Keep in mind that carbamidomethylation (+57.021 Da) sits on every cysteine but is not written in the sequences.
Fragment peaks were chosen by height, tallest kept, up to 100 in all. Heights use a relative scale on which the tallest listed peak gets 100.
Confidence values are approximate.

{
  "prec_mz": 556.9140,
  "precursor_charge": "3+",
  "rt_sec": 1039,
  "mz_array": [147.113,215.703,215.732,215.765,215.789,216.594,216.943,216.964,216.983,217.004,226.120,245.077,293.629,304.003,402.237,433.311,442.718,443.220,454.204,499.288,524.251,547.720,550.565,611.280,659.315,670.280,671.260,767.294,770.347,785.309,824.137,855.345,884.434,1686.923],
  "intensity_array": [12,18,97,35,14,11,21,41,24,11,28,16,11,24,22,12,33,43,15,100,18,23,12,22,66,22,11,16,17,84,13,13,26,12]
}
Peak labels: y1 +K (147.113); y4 +PGT (402.237); y5 +P (499.288); y6 +C (659.315); y8 +PQ (884.434); y8++ (442.718); b4 (454.204); b6 +TD (670.280); b7 +D (785.309); y7-NH3 (770.347); b7-H2O (767.294); PQ internal (226.120)
Peptide call: HSQTTDDPQCPPGTK
Conf.: 0.99
Mass error: -0.5 ppm; Matched intensity: 47%; Organism: Bos taurus; Order taken from the database: H1-T4, T5-D6, P8-Q9, P12-T14

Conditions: Sampled organism(s): Bos taurus. Experimental condition: material: testes parenchyma. The digesting enzyme was trypsin. Mass spectrometer: Q Exactive. Fragmentation method: HCD.